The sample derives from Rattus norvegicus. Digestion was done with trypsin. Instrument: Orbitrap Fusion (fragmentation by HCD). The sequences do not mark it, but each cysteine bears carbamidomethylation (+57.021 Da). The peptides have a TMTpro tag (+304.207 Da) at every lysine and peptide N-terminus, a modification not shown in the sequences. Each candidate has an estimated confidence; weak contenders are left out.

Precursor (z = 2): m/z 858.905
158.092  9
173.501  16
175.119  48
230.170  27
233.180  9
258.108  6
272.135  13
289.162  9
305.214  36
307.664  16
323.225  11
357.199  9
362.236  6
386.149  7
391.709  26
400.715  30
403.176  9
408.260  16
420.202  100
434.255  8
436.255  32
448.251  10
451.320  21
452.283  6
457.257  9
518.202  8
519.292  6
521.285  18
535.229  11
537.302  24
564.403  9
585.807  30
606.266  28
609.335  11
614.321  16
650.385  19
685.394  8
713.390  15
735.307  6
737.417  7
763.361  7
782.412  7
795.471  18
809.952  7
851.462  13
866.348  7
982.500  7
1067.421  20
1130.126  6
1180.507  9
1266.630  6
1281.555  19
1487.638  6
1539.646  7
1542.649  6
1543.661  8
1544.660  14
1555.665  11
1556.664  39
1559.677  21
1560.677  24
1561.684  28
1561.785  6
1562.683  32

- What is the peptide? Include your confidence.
  MTISNMEADMNR (0.99)

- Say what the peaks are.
  158.09 y1-NH3; 175.12 y1; 272.14 y2-NH3; 289.16 y2; 305.21 tag ion; 403.18 y3-NH3; 408.26 a1; 420.20 y3; 436.26 b1; 518.20 y4-NH3; 519.29 b2-H2O; 535.23 y4; 537.30 b2; 606.27 y5; 650.39 b3; 735.31 y6; 737.42 b4; 851.46 b5; 866.35 y7; 982.50 b6; 1067.42 y9; 1180.51 y10; 1281.56 y11

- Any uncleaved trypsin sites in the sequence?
  No.